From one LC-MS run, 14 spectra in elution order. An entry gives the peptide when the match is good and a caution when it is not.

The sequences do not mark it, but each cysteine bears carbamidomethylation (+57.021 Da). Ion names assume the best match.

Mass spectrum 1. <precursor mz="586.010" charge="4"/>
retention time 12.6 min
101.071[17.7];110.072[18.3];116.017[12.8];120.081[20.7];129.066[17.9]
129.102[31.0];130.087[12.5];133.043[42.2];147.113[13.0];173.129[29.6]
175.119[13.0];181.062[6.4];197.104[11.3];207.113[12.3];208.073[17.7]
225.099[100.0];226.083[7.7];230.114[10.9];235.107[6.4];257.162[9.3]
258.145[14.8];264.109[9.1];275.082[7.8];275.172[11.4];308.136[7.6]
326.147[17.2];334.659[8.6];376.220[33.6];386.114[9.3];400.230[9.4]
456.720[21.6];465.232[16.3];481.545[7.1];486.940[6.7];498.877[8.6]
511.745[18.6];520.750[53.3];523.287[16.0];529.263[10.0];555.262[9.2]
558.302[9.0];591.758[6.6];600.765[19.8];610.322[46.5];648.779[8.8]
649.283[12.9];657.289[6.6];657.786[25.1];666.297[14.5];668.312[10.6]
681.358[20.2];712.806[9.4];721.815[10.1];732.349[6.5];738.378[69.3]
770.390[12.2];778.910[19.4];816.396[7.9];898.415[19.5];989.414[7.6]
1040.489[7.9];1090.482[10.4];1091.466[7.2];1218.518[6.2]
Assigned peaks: y(1) +K at 147.11, y(2) +Q at 275.17, y(3) +T at 376.22, y(4) +F at 523.29, y(5) +S at 610.32, y(6) +A at 681.36, y(7) +G at 738.38, y(8) +C at 898.42, b(2) +SH at 225.10, b(3) +T at 326.15, b(6) +GER at 668.31, b(6)^2 at 334.66, b(8)^2 +PF at 456.72, b(9) +Q at 1040.49, b(9)^2 at 520.75, b(10)^2 +C at 600.77, b(11)^2 +N at 657.79, b(12)^2 +Q at 721.82, b(12)^3 at 481.55, y(1)-H2O at 129.10, y(1)-NH3 at 130.09, y(2)-H2O at 257.16, y(2)-NH3 at 258.15, b(3)-H2O at 308.14, b(9)-H2O^2 at 511.75, b(10)-H2O^2 at 591.76, b(11)-H2O^2 at 648.78, b(12)-H2O^2 at 712.81, a(2) at 197.10, int GA at 129.07, int SF-CO at 207.11, int TQ at 230.11, int SF at 235.11, int CN at 275.08, imm. Q at 101.07, imm. H at 110.07, imm. F at 120.08, imm. C(cam) at 133.04, b(11)-H2O^2 isotope at 649.28
Best match: SHTGERPFQCNQCGASFTQK selected as M+1, probability 0.90
Matched intensity: 75%

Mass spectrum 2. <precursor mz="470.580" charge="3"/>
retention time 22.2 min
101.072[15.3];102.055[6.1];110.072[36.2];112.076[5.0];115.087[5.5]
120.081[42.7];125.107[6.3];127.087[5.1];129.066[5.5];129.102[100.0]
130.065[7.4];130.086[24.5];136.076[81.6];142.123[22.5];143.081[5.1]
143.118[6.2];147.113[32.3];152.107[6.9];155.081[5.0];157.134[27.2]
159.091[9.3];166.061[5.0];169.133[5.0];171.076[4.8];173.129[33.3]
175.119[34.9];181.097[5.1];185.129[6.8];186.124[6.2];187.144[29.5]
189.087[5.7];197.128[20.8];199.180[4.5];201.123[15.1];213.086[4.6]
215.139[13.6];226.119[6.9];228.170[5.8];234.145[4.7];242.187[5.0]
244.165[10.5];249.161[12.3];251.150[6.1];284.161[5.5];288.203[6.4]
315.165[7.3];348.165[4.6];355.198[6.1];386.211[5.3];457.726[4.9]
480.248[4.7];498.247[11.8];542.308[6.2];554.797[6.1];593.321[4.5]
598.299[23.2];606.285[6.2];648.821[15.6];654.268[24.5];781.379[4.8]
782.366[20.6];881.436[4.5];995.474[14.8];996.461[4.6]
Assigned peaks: y(1) +K at 147.11, y(5) at 654.27, y(6) +K at 782.37, y(7) +V at 881.44, y(8) +N at 995.47, y(8)^2 at 498.25, y(10)^2 +SL at 598.30, y(11)^2 +T at 648.82, b(2) +LT at 215.14, y(1)-H2O at 129.10, y(1)-NH3 at 130.09, b(2)-H2O at 197.13, b(3)-H2O at 284.16, a(2) at 187.14, int SLN at 315.17, imm. Y at 136.08
Best match: LTSLNVKYN(deam)NDK, probability 0.55; or LTSLNVKYNN(deam)DK, probability 0.45
The site of the modification is ambiguous.

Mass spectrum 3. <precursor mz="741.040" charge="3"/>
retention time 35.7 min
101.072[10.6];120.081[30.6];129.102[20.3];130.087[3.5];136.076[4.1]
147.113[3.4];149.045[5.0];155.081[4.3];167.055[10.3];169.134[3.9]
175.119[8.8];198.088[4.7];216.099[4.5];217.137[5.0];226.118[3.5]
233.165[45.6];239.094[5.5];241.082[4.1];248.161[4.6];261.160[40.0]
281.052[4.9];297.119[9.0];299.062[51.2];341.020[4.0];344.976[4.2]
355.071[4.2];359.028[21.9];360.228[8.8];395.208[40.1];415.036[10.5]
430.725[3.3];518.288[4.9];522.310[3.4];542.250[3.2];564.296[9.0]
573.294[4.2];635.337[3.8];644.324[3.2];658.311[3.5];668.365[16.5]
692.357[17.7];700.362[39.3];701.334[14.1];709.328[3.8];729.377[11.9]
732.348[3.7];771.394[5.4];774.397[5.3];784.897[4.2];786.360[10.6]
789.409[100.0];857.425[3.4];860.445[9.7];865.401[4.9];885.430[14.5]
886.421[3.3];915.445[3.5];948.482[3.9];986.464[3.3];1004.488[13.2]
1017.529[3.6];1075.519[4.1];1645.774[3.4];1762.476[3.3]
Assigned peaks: y(1) +K at 147.11, y(2) +T at 248.16, y(6) at 564.30, y(7) +A at 635.34, y(8) +G at 692.36, y(9) +P at 789.41, y(9)^2 at 395.21, y(10) +A at 860.45, y(10)^2 at 430.73, y(12) +GS at 1004.49, b(2) +FL at 261.16, b(3) +V at 360.23, b(9) at 1017.53, b(10)^2 +Q at 573.29, b(18)^2 at 857.43, y(1)-H2O at 129.10, y(1)-NH3 at 130.09, y(9)-H2O at 771.39, y(15)-NH3^2 at 658.31, y(19)-H2O^2 at 886.42, a(2) at 233.17, int PG at 155.08, int AGS-H2O at 198.09, int AGS at 216.10, int APG at 226.12, imm. Q at 101.07, imm. F at 120.08
Best match: FLVAKAEEEQAGSAPGAGSTATK selected as M+1, probability 0.90
Matched intensity: 56% | Protein: Rho GTPase-activating protein 45 (ARHGAP45, Q92619)

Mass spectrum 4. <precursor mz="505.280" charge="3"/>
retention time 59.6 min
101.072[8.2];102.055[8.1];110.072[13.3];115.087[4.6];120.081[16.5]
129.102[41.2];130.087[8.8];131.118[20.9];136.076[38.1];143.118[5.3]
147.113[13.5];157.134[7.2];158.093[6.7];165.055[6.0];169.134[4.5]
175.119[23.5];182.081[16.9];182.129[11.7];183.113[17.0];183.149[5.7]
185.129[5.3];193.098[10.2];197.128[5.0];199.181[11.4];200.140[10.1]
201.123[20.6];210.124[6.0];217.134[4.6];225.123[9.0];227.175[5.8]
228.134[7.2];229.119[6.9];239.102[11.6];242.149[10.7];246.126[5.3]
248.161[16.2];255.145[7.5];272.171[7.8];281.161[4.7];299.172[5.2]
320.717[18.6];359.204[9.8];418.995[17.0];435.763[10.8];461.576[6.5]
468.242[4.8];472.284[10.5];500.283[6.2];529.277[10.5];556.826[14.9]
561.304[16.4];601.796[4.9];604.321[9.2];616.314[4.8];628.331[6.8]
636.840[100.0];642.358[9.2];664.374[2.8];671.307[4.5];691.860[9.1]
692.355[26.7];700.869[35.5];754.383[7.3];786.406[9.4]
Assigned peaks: y(1) +R at 175.12, y(2) +P at 272.17, y(3) +S at 359.20, y(4) +I at 472.28, y(7)^2 +REI at 435.76, y(8)^2 +E at 500.28, y(9)^2 +I at 556.83, y(10)^2 +C at 636.84, y(11)^2 +Q at 700.87, b(2) +LQ at 242.15, y(1)-NH3 at 158.09, y(2)-NH3 at 255.15, y(4)-NH3^2 at 228.13, y(10)-NH3^2 at 628.33, y(11)-H2O^2 at 691.86, y(11)-NH3^2 at 692.36, b(2)-NH3 at 225.12, imm. Q at 101.07, imm. E at 102.06
Best match: LQCIEREIISPR, probability 0.90
Matched intensity: 40% | Protein: mRNA-capping enzyme (RNGTT, O60942)

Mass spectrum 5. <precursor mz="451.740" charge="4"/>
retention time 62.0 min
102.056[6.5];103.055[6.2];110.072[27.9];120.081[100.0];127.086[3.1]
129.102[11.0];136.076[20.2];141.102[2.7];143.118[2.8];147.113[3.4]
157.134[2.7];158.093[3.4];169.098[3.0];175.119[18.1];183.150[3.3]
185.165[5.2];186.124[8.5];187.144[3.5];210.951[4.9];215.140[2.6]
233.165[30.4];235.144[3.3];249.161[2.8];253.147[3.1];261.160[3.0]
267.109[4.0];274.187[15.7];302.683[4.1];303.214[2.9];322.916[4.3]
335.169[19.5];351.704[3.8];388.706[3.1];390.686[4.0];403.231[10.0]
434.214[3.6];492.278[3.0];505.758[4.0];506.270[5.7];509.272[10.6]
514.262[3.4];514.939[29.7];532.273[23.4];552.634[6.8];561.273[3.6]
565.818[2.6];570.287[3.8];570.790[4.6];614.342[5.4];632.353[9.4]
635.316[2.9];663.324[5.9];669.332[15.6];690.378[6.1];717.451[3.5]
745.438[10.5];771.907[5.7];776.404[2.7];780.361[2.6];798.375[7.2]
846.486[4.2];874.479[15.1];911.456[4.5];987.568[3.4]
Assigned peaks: y(1) +R at 175.12, y(2) +V at 274.19, y(3) +E at 403.23, y(4) +E at 532.27, y(5) +H at 669.33, y(5)^2 at 335.17, y(6) +E at 798.38, y(7) +L at 911.46, y(11)^2 at 690.38, y(12)^2 +Y at 771.91, y(12)^3 at 514.94, y(13)^3 +I at 552.63, b(2) +FI at 261.16, y(1)-NH3 at 158.09, y(4)-H2O at 514.26, y(6)-H2O at 780.36, y(6)-H2O^2 at 390.69, b(6)-NH3 at 776.40, b(6)-NH3^2 at 388.71, a(2) at 233.17, int EH at 267.11, int YNR at 434.21, imm. E at 102.06, imm. H at 110.07, imm. F at 120.08, imm. Y at 136.08
Best match: FIYNRVVLEHEEVR selected as M+1, probability 0.55; or FIYN(deam)RVVLEHEEVR, probability 0.35
Either deamidation, or the instrument picked a heavier isotope.
Protein: Coatomer subunit gamma-1 (COPG1, Q9Y678)

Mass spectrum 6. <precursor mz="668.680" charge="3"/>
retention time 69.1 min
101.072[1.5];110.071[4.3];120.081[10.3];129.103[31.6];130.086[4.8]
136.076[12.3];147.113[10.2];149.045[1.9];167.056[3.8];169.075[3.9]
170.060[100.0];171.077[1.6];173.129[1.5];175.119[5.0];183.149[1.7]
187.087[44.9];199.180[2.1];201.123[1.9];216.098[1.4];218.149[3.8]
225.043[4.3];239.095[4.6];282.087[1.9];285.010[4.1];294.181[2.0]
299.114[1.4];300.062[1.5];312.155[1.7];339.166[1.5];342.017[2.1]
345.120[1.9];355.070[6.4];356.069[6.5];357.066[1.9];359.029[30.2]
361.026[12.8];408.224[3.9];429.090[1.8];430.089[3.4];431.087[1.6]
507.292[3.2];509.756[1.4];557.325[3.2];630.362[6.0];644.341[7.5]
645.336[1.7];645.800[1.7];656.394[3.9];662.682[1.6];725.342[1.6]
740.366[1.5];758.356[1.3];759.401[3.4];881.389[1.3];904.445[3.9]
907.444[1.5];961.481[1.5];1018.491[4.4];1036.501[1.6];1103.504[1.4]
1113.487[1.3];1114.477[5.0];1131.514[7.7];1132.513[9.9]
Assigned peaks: y(1) +K at 147.11, y(2) +F at 294.18, y(3) +N at 408.22, y(4) +V at 507.29, y(5) +H at 644.34, y(7) +PY at 904.45, y(8) +G at 961.48, y(9) +G at 1018.49, y(9)^2 at 509.76, b(5) at 557.33, b(6) +V at 656.39, y(1)-H2O at 129.10, y(1)-NH3 at 130.09, b(14)-H2O^2 at 740.37, precursor-H2O^3 at 662.68, imm. H at 110.07, imm. F at 120.08, imm. Y at 136.08
Best match: KVESLVNTN(deam)GGPYHVNFK, probability 0.80; or KVESLVN(deam)TNGGPYHVNFK, probability 0.15; or KVESLVNTNGGPYHVNFK selected as M+1, probability 0.05
Protein: GTPase IMAP family member 8 (GIMAP8, Q8ND71)

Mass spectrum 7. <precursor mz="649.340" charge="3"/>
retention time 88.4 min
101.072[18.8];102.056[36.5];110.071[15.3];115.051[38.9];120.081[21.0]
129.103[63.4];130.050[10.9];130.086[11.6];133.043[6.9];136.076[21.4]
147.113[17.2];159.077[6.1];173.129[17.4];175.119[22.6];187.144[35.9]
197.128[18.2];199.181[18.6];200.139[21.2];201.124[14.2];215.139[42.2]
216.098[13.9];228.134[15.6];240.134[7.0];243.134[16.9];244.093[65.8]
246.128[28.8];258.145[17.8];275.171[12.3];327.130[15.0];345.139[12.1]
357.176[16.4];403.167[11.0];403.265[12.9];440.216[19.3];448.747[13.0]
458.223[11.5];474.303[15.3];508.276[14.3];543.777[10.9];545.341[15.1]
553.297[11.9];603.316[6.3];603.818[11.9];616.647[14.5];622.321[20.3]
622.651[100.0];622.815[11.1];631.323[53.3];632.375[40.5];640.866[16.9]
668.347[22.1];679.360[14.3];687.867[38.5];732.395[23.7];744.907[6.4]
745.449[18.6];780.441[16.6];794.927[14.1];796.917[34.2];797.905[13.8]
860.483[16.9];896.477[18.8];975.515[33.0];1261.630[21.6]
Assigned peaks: y(1) +K at 147.11, y(2) +Q at 275.17, y(3) +K at 403.27, y(4) +A at 474.30, y(5) +A at 545.34, y(6) +S at 632.38, y(7) +I at 745.45, y(8) +D at 860.48, y(9) +D at 975.52, y(12) +GTQ at 1261.63, y(12)^2 at 631.32, y(13)^2 +L at 687.87, y(15)^2 +TL at 794.93, b(2) +GG at 115.05, b(3) +E at 244.09, b(4) +L at 357.18, b(5) +T at 458.22, y(1)-H2O at 129.10, y(1)-NH3 at 130.09, y(2)-NH3 at 258.15, y(10)-NH3^2 at 543.78, y(12)-H2O^2 at 622.32, y(12)-NH3^2 at 622.82, y(13)-NH3^2 at 679.36, b(5)-H2O at 440.22, b(6)-H2O at 553.30, a(3) at 216.10, int GT at 159.08, int IS-CO at 173.13, int LT-CO at 187.14, int LT-H2O at 197.13, int AK at 200.14, int IS at 201.12, int LT at 215.14, int EL at 243.13, int TQD-H2O at 327.13, int TQD at 345.14, imm. Q at 101.07, imm. E at 102.06
Best match: GGELTLLGTQDDISAAKQK selected as M+1, probability 0.90
Matched intensity: 64% | Protein: E3 ubiquitin-protein ligase DTX3L (DTX3L, Q8TDB6)

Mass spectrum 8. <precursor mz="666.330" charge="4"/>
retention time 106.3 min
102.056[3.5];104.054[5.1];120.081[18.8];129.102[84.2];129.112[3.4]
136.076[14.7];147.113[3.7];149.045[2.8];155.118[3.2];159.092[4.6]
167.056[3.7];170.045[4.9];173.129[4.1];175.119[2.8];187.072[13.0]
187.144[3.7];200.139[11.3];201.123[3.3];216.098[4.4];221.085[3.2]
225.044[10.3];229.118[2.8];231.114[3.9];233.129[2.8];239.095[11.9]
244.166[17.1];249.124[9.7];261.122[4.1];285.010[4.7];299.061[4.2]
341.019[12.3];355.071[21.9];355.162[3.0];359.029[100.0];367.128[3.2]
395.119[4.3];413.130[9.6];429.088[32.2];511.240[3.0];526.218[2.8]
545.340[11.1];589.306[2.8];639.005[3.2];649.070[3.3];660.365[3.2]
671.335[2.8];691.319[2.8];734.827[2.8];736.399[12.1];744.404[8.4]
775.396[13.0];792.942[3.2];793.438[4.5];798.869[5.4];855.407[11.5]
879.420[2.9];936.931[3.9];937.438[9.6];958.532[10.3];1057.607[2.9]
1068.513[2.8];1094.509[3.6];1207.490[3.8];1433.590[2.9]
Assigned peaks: y(1) +K at 147.11, y(4) +ERL at 545.34, y(5) +D at 660.37, y(6) +D at 775.40, y(8)^2 +DM at 511.24, y(12)^2 at 734.83, y(13)^2 +K at 798.87, y(14)^2 +I at 855.41, y(15)^2 +Y at 936.93, b(2) +AK at 200.14, y(1)-H2O at 129.10, b(10)-NH3^2 at 589.31, imm. E at 102.06, imm. M at 104.05, imm. F at 120.08, imm. R at 129.11, imm. Y at 136.08
Best match: AKEFTNVYIKNFGEDMDDERLK, probability 0.90
Matched intensity: 34% | Protein: Polyadenylate-binding protein 1 (PABPC1, P11940)

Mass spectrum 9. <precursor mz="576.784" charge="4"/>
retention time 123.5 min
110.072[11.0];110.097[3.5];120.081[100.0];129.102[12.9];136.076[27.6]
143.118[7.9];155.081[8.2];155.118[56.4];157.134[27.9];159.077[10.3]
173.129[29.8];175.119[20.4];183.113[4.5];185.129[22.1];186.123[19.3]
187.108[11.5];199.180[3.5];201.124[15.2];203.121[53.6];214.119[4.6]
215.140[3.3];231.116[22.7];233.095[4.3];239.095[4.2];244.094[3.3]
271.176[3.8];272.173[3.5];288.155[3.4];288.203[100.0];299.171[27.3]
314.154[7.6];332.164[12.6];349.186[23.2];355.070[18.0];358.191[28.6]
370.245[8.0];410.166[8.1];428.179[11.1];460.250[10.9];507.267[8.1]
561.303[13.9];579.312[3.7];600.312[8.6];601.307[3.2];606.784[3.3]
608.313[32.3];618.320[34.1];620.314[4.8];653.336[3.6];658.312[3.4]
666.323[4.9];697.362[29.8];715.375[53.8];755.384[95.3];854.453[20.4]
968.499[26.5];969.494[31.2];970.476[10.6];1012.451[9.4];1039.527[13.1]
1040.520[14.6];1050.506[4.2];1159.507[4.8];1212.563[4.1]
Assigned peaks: y(1) +R at 175.12, y(2) +L at 288.20, y(4) +GD at 460.25, y(5) +T at 561.30, y(6) +G at 618.32, y(7) +P at 715.38, y(7)^2 at 358.19, b(2) +VM at 231.12, b(3) +T at 332.16, y(2)-NH3 at 271.18, y(6)-H2O at 600.31, y(7)-H2O at 697.36, y(7)-H2O^2 at 349.19, b(3)-H2O at 314.15, a(2) at 203.12, int PG at 155.08, int GT at 159.08, int TV-CO at 173.13, int TV-H2O at 183.11, int VS at 187.11, int TV at 201.12, int MT at 233.10, int TVS at 288.16, int PGTGD at 428.18, imm. H at 110.07, imm. F at 120.08, imm. Y at 136.08
Best match: VMTVSFHKYGEYFPGTGDLR, probability 0.90
Matched intensity: 55%

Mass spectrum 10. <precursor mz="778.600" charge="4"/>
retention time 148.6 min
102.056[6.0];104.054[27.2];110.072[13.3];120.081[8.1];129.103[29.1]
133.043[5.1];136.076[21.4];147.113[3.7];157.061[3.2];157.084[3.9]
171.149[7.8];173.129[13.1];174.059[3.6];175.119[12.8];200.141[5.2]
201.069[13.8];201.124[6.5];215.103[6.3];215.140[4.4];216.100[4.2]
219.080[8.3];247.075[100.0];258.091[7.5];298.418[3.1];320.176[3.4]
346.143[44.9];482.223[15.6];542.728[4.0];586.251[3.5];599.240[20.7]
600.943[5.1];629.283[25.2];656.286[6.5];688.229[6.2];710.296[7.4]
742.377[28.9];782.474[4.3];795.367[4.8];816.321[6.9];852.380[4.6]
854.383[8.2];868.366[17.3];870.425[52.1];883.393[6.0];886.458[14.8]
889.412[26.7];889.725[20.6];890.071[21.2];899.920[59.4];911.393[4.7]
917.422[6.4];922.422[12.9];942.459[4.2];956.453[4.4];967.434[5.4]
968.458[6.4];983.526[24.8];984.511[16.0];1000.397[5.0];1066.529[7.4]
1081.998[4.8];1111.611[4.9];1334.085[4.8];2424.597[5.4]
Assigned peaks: y(1) +R at 175.12, y(3) +CF at 482.22, y(4) +F at 629.28, y(5) +L at 742.38, y(6) +Q at 870.43, y(7) +L at 983.53, y(8) +K at 1111.61, y(14)^2 at 899.92, y(15)^2 +I at 956.45, y(17)^2 +HN at 1082.00, y(22)^2 at 1334.09, y(22)^3 at 889.73, b(2) +MD at 247.08, b(3) +V at 346.14, b(19)^3 at 710.30, a(2) at 219.08, int DV at 215.10, int GTG at 216.10, int PC at 258.09, int PCEEGD at 688.23, imm. E at 102.06, imm. M at 104.05, imm. H at 110.07, imm. F at 120.08, imm. C(cam) at 133.04
Best match: MDVVGTGQ(deam)CHNIPCEEGDKLQLFCFR, probability 0.55; or MDVVGTGQCHN(deam)IPCEEGDKLQLFCFR, probability 0.35; or MDVVGTGQCHNIPCEEGDKLQLFCFR selected as M+1, probability 0.10
Protein: Gamma-interferon-inducible protein 16 (IFI16, Q16666)

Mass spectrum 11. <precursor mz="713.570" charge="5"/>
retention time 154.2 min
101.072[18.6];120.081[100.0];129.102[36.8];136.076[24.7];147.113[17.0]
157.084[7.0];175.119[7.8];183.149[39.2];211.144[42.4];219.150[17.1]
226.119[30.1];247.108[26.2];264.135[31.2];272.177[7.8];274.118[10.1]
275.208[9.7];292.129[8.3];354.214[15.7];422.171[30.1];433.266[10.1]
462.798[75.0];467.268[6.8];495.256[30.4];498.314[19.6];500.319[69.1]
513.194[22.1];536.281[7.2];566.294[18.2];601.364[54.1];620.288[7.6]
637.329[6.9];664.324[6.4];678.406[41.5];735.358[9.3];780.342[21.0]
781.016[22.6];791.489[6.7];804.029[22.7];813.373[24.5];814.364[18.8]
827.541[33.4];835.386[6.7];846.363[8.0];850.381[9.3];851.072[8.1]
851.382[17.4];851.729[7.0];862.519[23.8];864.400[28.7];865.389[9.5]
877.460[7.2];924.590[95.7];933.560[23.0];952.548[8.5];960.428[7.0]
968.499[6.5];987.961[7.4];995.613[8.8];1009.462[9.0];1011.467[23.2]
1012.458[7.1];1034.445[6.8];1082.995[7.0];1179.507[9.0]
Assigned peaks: y(1) +K at 147.11, y(2) +K at 275.21, y(4) +PQ at 500.32, y(5) +T at 601.36, y(7) +LI at 827.54, y(8) +P at 924.59, y(8)^2 at 462.80, y(9) +A at 995.61, y(9)^2 at 498.31, b(2) +QY at 292.13, y(1)-H2O at 129.10, b(2)-H2O at 274.12, b(3)-NH3 at 422.17, b(6)-NH3 at 835.39, b(13)-NH3^2 at 850.38, a(1) at 101.07, a(2) at 264.14, int PL-CO at 183.15, int PL at 211.14, int PQ at 226.12, int KPQ at 354.21, int PQDGD at 513.19, imm. F at 120.08, imm. Y at 136.08
Best match: QYFVQWCADRNFTKPQDGDVIAPLITPQKK, probability 0.90
Matched intensity: 59% | Protein: Deoxynucleoside triphosphate triphosphohydrolase SAMHD1 (SAMHD1, Q9Y3Z3)

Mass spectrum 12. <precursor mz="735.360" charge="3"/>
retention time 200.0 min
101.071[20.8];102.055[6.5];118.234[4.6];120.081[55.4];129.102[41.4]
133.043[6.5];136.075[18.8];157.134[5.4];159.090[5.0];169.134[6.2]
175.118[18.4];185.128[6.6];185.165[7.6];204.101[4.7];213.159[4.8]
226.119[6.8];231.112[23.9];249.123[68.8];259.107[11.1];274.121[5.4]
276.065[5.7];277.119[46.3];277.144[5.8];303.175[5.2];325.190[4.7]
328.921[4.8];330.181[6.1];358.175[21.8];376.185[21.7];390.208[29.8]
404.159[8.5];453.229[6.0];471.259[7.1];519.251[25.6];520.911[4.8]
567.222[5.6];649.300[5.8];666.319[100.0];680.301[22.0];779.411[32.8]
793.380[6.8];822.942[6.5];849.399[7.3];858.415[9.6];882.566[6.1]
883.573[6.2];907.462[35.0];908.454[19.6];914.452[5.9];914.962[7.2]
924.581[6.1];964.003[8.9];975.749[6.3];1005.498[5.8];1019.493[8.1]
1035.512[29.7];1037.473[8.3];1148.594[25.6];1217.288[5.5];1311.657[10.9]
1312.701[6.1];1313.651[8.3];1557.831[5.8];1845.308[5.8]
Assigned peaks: y(1) +R at 175.12, y(2) +Q at 303.18, y(3) +S at 390.21, y(4) +E at 519.25, y(5) +F at 666.32, y(6) +I at 779.41, y(7) +Q at 907.46, y(8) +Q at 1035.51, y(9) +L at 1148.59, y(10) +Y at 1311.66, y(14)^2 at 914.45, b(2) +EF at 277.12, b(3) +V at 376.19, b(5) +IC at 649.30, y(13)-NH3^2 at 849.40, b(2)-H2O at 259.11, b(3)-H2O at 358.18, b(4)-H2O at 471.26, b(8)-H2O at 1037.47, a(1) at 102.06, a(2) at 249.12, int VI-CO at 185.17, int VI at 213.16, int IC at 274.12, int CD at 276.07, int CDK at 404.16, int CDKY at 567.22, imm. Q at 101.07, imm. F at 120.08, imm. C(cam) at 133.04, imm. Y at 136.08, y(14)^2 isotope at 914.96
Best match: EFVICDKYLQQIFESQR selected as M+1, probability 0.90
Matched intensity: 71% | Protein: SWI/SNF-related matrix-associated actin-dependent regulator of chromatin subfamily D member 1 (SMARCD1, Q96GM5)

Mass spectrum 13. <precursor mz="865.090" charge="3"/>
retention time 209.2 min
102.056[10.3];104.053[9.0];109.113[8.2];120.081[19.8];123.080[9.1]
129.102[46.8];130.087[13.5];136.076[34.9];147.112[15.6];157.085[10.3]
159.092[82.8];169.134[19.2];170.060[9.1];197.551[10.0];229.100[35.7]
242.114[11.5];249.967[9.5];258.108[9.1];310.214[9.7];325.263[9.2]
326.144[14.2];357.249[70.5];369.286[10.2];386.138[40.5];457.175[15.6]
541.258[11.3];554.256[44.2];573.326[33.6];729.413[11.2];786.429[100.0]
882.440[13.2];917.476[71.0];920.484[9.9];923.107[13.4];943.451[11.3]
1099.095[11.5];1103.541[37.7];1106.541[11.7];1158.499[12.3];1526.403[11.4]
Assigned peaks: y(1) +K at 147.11, y(3) +PL at 357.25, y(5) +SE at 573.33, y(7) +GV at 729.41, y(8) +G at 786.43, y(9) +M at 917.48, y(10) +W at 1103.54, y(1)-H2O at 129.10, y(1)-NH3 at 130.09, int EQ at 258.11, int PNN at 326.14, int PNNID at 554.26, imm. E at 102.06, imm. M at 104.05, imm. Y at 136.08, imm. W at 159.09
Best match: LMEQYGTPNNIDIWMGGVSEPLK selected as M+1, probability 0.90
Matched intensity: 64% | Protein: Myeloperoxidase (MPO, P05164)

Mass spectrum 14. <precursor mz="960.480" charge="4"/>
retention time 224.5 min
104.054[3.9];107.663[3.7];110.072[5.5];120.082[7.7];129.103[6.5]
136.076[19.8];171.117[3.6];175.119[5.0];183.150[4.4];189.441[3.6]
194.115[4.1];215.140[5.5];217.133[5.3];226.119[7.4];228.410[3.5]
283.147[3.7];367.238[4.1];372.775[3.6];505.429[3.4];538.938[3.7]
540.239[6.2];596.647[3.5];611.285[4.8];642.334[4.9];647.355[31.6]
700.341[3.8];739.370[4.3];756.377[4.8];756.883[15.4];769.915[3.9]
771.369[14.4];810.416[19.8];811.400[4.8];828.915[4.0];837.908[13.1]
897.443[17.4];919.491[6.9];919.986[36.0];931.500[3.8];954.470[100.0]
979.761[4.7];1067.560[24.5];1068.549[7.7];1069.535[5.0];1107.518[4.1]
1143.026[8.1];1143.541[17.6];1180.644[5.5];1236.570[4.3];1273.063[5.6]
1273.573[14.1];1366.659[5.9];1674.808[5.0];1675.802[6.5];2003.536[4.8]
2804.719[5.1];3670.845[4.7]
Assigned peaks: y(1) +R at 175.12, y(5) at 647.36, y(6) +Y at 810.42, y(7) +S at 897.44, y(8) +G at 954.47, y(9) +L at 1067.56, y(10) +L at 1180.64, b(5) at 642.33, b(6) +E at 771.37, b(12)^2 at 756.38, b(13) +Y at 1674.81, b(13)^2 at 837.91, b(17)^3 at 700.34, b(18)^2 +D at 1107.52, b(13)-H2O^2 at 828.92, int PQ at 226.12, int PQQAD at 540.24, imm. M at 104.05, imm. H at 110.07, imm. F at 120.08, imm. Y at 136.08, b(12)^2 isotope at 756.88, b(13) isotope at 1675.80
Best match: VYHLEEPKCLEIYPQQADAMELLLGSYPEFVR selected as M+1, probability 0.70; or VYHLEEPKCLEIYPQQ(deam)ADAMELLLGSYPEFVR, probability 0.10; or VYHLEEPKCLEIYPQ(deam)QADAMELLLGSYPEFVR, probability 0.05
Protein: Ribosomal oxygenase 1 (RIOX1, Q9H6W3)

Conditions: Species: Homo sapiens. Protease used: trypsin. Ions fragmented via HCD.